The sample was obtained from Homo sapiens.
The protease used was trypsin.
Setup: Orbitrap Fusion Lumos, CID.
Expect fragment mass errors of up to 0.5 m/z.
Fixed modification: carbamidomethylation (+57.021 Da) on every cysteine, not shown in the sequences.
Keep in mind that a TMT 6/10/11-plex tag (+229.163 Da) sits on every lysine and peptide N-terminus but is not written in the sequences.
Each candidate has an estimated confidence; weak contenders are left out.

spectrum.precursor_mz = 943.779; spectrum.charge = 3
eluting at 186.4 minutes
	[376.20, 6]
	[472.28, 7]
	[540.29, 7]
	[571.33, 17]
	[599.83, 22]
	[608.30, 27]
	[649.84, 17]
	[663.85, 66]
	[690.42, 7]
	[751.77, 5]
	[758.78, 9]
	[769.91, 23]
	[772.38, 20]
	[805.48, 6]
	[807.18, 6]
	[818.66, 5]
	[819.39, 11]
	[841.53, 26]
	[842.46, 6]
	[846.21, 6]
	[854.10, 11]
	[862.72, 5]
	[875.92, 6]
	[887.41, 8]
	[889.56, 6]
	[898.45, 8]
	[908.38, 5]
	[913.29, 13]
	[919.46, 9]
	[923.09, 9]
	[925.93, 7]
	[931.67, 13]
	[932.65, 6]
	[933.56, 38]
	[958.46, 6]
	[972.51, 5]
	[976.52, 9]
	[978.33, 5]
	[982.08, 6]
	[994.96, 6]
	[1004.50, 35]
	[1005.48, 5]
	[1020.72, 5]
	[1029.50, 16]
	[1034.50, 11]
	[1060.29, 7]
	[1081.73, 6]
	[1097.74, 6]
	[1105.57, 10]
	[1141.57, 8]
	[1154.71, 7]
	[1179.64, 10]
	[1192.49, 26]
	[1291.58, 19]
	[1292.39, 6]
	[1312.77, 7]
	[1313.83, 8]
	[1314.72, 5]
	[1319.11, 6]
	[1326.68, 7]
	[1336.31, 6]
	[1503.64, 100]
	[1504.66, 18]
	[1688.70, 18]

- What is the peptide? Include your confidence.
  LEFAQDAHGQPDVSAFDFTSMMR (99%)

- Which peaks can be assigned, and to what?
  1503.64 y13, 663.85 b10²⁺, 933.56 b6, 1004.50 b7, 608.30 y5-NH3, 1192.49 y10, 769.91 b12²⁺, 599.83 b9²⁺, 772.38 y6, 1291.58 y11, 1688.70 y15, 1504.66 y13 isotope, 571.33 b8²⁺, 1029.50 b17²⁺, 913.29 y16²⁺, 819.39 b13²⁺, 1034.50 y8, 854.10 b14-H2O²⁺, 1105.57 y9, 1179.64 y21²⁺, 976.52 a7, 1141.57 b8, 898.45 b15²⁺, 887.41 y7, 1326.68 b10, 690.42 b4, 472.28 b2, 1319.11 b22-H2O²⁺, 889.56 b15-H2O²⁺, 1292.39 y11 isotope, 1005.48 b7 isotope

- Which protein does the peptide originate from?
  [F-actin]-monooxygenase MICAL1 (MICAL1, Q8TDZ2), residues 349 to 371.

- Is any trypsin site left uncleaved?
  Missed sites: 0.

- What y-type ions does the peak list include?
  y6, y7, y8, y9, y10, y11, y13, y15, y16 and y21.

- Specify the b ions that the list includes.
  b2, b4, b6, b7, b8, b9, b10, b12, b13, b15 and b17.